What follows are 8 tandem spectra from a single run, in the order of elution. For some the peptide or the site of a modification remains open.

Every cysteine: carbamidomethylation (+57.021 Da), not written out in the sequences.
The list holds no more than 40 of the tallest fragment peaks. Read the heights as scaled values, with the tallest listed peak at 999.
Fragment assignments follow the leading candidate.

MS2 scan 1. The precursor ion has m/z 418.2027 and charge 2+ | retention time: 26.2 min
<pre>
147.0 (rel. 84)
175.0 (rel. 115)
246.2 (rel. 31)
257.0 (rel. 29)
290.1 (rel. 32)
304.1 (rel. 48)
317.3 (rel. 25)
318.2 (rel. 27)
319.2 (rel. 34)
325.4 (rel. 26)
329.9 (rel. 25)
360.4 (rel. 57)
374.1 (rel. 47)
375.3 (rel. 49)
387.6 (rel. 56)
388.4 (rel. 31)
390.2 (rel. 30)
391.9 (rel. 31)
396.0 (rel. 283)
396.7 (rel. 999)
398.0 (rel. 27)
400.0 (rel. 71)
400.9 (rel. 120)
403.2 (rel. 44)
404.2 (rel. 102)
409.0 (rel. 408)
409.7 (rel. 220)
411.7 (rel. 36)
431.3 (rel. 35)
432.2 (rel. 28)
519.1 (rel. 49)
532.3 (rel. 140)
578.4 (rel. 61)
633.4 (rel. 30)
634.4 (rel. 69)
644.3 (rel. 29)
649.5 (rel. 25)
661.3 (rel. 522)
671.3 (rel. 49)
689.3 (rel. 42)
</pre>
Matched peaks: 246.2 is y2+, 404.2 is y4+, 532.3 is y5+, 661.3 is y6+, 175.0 is b1+, 304.1 is b2+, 432.2 is b3+, 689.3 is b6+, 644.3 is y6-NH3+, 671.3 is b6-H2O+, 147.0 is a1+ or y1+, 409.0 is parent-H2O++
ID: (carb)-MEQGTVK
Estimated confidence: 85%
Other contenders: another sequence or form (prob. 15%)

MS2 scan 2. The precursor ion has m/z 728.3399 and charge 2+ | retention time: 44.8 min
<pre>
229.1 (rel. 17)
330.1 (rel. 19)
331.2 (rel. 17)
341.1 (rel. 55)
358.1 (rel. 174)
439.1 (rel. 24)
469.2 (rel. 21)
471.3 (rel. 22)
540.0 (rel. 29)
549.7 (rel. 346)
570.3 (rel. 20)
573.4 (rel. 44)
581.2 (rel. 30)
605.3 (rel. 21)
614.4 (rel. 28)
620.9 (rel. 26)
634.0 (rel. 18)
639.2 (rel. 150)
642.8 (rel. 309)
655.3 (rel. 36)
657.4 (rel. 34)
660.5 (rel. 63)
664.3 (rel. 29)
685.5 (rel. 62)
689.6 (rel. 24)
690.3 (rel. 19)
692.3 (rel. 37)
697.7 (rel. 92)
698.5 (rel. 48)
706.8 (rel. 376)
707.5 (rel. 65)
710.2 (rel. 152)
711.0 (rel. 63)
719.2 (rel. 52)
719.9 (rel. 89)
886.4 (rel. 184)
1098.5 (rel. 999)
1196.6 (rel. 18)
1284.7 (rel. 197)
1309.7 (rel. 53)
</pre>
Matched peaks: 573.4 is y5+, 660.5 is y6+, 886.4 is y8+, 1098.5 is y10+, 549.7 is y10++, 614.4 is y11++, 1284.7 is y12+, 642.8 is y12++, 229.1 is b2+, 358.1 is b3+, 570.3 is b5+, 1196.6 is b11+, 1309.7 is b12+, 605.3 is y11-H2O++, 341.1 is b3-NH3+, 330.1 is a3+, 639.2 is a6+
ID: (carb)-QGEPDPESNQALK
Estimated confidence: 80%
Other contenders: another sequence or form (prob. 20%)

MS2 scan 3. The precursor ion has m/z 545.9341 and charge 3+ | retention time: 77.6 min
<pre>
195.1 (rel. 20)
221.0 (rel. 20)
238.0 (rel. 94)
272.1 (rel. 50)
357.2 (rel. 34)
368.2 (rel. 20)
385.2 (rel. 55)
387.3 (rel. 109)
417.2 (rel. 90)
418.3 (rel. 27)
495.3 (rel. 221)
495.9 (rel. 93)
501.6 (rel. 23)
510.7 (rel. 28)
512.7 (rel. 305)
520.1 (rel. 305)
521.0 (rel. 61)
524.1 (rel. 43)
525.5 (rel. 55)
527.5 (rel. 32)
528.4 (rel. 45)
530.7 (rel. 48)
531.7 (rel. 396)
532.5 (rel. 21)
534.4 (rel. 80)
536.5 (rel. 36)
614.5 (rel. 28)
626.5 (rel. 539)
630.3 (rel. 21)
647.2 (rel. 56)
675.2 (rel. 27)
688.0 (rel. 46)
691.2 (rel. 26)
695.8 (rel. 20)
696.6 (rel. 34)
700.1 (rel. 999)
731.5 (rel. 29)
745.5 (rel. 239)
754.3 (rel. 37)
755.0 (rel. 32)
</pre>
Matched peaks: 387.3 is y6++, 495.3 is y8++, 626.5 is y10++, 700.1 is y11++, 512.7 is y12+++, 238.0 is b2+, 385.2 is b3+, 647.2 is b5+, 731.5 is b12++
ID: (carb)-GHFFDSETEVRIR
Estimated confidence: 85%
Other contenders: another sequence or form (prob. 15%)

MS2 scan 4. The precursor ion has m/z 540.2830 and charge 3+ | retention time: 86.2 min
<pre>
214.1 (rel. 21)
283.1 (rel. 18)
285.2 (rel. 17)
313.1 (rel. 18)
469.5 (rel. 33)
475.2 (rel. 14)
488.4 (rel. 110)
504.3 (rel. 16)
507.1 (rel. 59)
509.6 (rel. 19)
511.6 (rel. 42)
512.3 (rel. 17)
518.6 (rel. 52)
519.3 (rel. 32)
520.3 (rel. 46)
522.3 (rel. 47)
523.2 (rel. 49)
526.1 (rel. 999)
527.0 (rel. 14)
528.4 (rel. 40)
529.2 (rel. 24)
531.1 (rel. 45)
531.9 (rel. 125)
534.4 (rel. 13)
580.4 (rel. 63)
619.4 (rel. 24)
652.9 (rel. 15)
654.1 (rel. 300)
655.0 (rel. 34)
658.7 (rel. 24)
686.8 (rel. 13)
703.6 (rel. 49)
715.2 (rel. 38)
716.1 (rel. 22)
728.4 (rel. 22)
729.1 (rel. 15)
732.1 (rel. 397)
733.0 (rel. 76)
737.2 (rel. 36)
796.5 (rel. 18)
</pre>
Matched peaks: 580.4 is y9++, 654.1 is y10++, 703.6 is y11++, 732.1 is y12++, 488.4 is y12+++, 214.1 is b2+, 519.3 is y4-NH3+
ID: (carb)-IGVFHNERSIFEK
Estimated confidence: 85%
Other contenders: another sequence or form (prob. 15%)

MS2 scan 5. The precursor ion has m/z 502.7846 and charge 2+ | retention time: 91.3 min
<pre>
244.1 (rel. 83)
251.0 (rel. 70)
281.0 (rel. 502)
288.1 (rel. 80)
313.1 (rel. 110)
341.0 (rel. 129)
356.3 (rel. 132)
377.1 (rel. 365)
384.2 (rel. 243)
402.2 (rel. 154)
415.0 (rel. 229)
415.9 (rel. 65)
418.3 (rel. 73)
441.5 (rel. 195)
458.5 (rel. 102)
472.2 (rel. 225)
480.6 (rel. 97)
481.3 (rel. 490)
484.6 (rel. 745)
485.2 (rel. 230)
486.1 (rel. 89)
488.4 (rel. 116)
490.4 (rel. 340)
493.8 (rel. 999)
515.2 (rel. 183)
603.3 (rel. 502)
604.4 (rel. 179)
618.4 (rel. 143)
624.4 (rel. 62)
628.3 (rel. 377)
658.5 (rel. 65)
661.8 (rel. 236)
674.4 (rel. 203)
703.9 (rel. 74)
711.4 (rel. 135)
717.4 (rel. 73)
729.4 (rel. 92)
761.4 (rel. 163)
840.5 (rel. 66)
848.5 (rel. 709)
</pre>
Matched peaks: 377.1 is y3+, 490.4 is y4+, 603.3 is y5+, 674.4 is y6+, 761.4 is y7+, 848.5 is y8+, 244.1 is b2+, 402.2 is b4+, 515.2 is b5+, 628.3 is b6+, 729.4 is b7+, 313.1 is b3-H2O+, 384.2 is b4-H2O+, 711.4 is b7-H2O+, 840.5 is b8-H2O+, 493.8 is parent-H2O++, 604.4 is y5+ 13C
ID: (carb)-ISSALITEK
Estimated confidence: 90%
Other contenders: none found

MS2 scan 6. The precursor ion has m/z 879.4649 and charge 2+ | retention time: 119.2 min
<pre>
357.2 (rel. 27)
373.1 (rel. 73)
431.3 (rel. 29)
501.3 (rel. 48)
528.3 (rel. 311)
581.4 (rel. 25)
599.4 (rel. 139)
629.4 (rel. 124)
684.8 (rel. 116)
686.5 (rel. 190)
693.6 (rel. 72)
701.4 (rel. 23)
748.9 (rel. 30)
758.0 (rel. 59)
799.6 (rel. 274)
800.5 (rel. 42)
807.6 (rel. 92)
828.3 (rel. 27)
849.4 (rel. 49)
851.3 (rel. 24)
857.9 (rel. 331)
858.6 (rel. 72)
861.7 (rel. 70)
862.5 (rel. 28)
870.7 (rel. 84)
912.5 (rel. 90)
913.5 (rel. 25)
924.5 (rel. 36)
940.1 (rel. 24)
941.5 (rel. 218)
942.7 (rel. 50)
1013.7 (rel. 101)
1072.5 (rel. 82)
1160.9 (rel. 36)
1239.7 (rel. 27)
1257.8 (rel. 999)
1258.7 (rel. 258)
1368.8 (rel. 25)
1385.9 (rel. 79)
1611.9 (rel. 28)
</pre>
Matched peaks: 431.3 is y3+, 528.3 is y4+, 599.4 is y5+, 686.5 is y6+, 799.6 is y7+, 912.5 is y8+, 1013.7 is y9+, 1160.9 is y10+, 1257.8 is y11+, 629.4 is y11++, 1385.9 is y12+, 693.6 is y12++, 758.0 is y13++, 807.6 is y14++, 373.1 is b3+, 501.3 is b4+, 1072.5 is b9+, 1611.9 is b14+, 1239.7 is y11-H2O+, 1368.8 is y12-NH3+, 684.8 is y12-H2O++, 828.3 is b7-H2O+, 941.5 is b8-H2O+, 870.7 is parent-H2O++, 800.5 is y7+ 13C, 913.5 is y8+ 13C, 1258.7 is y11+ 13C
ID: (carb)-TVEQPFTILSAPHFK
Estimated confidence: 85%
Other contenders: another sequence or form (prob. 15%)

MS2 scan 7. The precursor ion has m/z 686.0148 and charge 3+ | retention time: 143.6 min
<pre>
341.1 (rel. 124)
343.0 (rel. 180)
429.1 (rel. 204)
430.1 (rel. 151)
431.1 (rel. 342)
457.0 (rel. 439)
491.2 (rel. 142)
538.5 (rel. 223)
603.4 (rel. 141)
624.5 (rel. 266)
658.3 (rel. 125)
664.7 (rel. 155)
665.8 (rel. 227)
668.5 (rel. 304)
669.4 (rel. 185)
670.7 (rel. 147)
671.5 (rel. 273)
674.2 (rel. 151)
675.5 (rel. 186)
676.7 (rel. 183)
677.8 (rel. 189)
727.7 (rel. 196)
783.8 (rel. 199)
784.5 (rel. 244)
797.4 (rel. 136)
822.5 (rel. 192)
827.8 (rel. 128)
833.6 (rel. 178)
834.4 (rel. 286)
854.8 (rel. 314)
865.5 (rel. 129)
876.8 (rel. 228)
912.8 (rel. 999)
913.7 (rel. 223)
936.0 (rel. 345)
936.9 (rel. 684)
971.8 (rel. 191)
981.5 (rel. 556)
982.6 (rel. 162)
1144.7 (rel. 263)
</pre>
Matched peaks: 603.4 is y5+, 912.8 is y8+, 457.0 is y8++, 538.5 is y9++, 671.5 is b5+, 834.4 is b6+, 981.5 is b7+, 1144.7 is b8+, 727.7 is b11++, 833.6 is b13++, 913.7 is y8+ 13C, 982.6 is b7+ 13C
ID: (carb)-IRNDEYFYPLVLVEDK
Estimated confidence: 75%
Other contenders: another sequence or form (prob. 25%)

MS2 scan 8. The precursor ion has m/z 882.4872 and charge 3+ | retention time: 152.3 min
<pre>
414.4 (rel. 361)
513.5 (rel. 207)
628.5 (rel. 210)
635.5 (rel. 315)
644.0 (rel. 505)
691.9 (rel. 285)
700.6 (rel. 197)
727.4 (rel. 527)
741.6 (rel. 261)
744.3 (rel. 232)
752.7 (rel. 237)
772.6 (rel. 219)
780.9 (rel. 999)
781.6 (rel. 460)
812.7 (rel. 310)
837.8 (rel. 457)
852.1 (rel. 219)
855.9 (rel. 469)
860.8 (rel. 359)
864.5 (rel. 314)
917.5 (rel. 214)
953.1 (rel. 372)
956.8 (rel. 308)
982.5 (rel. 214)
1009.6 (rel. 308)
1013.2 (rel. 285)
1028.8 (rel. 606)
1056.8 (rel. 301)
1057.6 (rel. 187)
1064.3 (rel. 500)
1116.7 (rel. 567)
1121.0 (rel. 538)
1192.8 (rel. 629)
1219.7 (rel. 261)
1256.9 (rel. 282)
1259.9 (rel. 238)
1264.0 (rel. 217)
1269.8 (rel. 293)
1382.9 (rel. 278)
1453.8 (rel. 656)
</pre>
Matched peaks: 414.4 is y4+, 513.5 is y5+, 628.5 is y6+, 741.6 is y7+, 812.7 is y8+, 982.5 is y10+, 1192.8 is y12+, 1264.0 is y13+, 1269.8 is b13+, 635.5 is b13++, 1382.9 is b14+, 691.9 is b14++, 1453.8 is b15+, 727.4 is b15++, 917.5 is b19++, 953.1 is b20++, 1009.6 is b21++, 1116.7 is b23++
ID: (carb)-HSTGGVGDTTTLVLAPLVAALDVPVAK
Estimated confidence: 30%
Other contenders: another sequence or form (prob. 70%)

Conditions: In terms of species, the sample is from Bacillus subtilis subsp. subtilis str. 168. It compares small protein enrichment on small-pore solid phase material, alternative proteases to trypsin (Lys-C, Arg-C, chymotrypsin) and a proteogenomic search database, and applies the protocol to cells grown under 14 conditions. Sample conditions: strain: 168 trp+; material: cells; extract: Lys-C digest; method: LTQ Orbitrap Elite, CID. Enzyme used for proteolysis: trypsin. Precursor fragmentation: CID. The fragment scans are low resolution (about ±0.5 m/z).